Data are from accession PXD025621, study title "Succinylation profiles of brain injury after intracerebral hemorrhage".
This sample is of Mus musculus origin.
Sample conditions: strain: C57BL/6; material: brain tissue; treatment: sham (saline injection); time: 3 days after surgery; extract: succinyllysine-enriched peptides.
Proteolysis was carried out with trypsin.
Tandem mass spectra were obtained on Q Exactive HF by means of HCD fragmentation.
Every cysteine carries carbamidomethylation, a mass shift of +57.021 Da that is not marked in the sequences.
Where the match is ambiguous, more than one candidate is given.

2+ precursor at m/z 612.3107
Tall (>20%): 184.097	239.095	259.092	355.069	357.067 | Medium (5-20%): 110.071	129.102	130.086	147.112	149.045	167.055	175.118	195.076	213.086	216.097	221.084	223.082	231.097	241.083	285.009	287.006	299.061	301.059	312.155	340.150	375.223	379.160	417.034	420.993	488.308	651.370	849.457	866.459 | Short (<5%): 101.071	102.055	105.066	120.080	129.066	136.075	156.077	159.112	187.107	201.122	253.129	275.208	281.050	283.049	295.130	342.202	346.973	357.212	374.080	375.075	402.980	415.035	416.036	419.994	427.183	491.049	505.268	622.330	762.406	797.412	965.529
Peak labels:
b2: 259.092
y2: 375.223
a2: 231.097
b2-H2O: 241.083
y4: 651.370
y6: 866.459
y1: 147.112
y3: 488.308
y1-H2O: 129.102
y1-NH3: 130.086
int SQY: 379.160
b3-H2O: 340.150
imm Y: 136.075
a1: 102.055
y7: 965.529
int YLK[Succinyl]: 505.268
y5-NH3: 762.406
b4-H2O: 427.183
y2-H2O: 357.212
imm Q: 101.071
Sequences that fit: {"EEVSQYLK[Succinyl]K": "99%"}
Modified residues: succinylation on K8; Theoretical neutral mass: 1222.6081 Da; Precursor error: -1.1 ppm; Intensity explained: 28%; Bonds covered: 6 of 8; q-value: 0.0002; Protein match: Putative peptidyl-tRNA hydrolase PTRHD1 (Ptrhd1, D3Z4S3); Observed mass: 1222.607 Da